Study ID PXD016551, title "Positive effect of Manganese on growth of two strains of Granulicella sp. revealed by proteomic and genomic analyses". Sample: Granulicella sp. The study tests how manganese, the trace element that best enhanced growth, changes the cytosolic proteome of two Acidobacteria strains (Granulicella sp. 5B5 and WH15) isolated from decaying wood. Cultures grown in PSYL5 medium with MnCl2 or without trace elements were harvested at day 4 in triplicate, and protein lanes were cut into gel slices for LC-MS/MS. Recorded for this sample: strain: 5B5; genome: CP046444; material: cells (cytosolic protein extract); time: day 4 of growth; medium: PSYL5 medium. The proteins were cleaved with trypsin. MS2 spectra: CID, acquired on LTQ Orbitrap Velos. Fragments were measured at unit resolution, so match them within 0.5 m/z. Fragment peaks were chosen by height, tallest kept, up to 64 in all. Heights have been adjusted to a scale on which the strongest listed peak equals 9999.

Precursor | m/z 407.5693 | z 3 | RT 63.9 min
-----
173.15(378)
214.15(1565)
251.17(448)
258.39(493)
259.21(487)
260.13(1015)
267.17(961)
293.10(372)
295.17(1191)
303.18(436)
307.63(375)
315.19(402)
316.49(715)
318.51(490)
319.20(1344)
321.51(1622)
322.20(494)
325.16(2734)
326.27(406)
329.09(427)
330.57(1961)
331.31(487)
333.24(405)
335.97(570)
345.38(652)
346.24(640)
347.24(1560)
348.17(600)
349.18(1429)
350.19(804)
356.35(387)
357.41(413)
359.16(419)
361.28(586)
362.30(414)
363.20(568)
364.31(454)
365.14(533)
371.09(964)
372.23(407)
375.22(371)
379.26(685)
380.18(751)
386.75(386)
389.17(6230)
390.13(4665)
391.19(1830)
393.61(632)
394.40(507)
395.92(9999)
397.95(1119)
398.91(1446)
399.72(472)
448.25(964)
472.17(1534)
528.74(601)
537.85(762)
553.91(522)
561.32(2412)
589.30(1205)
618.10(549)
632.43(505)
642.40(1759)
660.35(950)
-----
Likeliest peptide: KFDGIATVEIK
Confidence: 99%
Could also be: n/a
Calculated mass: 1219.6812 Da; Precursor error: +4.0 ppm; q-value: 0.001; Precursor neutral mass: 1219.686 Da
Marked peaks:
  389.17 y3
  561.32 b5
  330.57 y6^2
  642.40 y6-H2O
  472.17 b9-H2O^2
  589.30 y5
  295.17 y5^2
  260.13 y2
  448.25 b4
  660.35 y6
  363.20 a3